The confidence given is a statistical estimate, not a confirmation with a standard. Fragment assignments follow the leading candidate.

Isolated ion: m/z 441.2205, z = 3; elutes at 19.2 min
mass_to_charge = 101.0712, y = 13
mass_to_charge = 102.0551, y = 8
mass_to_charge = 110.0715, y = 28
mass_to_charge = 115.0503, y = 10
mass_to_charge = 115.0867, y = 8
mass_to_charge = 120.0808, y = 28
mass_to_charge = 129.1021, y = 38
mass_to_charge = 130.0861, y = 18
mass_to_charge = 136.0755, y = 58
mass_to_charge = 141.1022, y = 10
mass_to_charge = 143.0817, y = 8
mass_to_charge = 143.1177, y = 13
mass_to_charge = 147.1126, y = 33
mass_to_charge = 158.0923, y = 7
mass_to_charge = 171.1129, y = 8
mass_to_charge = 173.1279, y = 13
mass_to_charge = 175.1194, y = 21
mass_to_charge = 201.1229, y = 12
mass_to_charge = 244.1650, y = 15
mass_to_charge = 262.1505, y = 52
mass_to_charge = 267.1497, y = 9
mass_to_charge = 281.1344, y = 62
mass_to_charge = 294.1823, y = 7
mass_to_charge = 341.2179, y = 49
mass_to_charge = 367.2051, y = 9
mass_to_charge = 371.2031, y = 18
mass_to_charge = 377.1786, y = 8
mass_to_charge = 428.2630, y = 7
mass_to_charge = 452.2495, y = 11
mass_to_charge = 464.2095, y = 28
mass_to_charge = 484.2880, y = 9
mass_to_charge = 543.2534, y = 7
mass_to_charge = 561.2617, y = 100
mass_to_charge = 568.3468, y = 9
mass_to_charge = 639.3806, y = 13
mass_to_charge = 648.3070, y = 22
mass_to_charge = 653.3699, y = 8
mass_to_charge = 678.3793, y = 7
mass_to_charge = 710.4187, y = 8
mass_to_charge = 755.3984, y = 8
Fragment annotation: 136.0755 immonium Y, 158.0923 y1-NH3, 175.1194 y1, 262.1505 y2, 281.1344 y5++, 371.2031 int. K[GG]GA, 377.1786 y3, 464.2095 y4, 484.2880 int. K[GG]GAI, 543.2534 y5-H2O, 561.2617 y5, 648.3070 b5
Peptide: YNK[GG]GAIPSDSR (almost certain, 99%)
Molecular formula: C55H88N18O20
Calculated mass: 1320.6422 Da
Error: -1.9 ppm
Share of listed intensity explained: 49%
Bond coverage: 6 of 10
From protein: Probable voltage-gated potassium channel subunit beta (KAB1, O23016)
Protein positions: 219-229
Protein's organism: Arabidopsis thaliana

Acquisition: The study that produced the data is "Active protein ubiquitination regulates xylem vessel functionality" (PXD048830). Sampled organism(s): Arabidopsis thaliana. The sample: material: seedling; treatment: dexamethasone (DEX); dose: 10 uM; time: 6 h; medium: Murashige and Skoog medium; extract: ubiquitin remnant (K-ε-GG) peptide immunoprecipitation. Digestion: trypsin. Acquisition: HCD on Q Exactive Plus.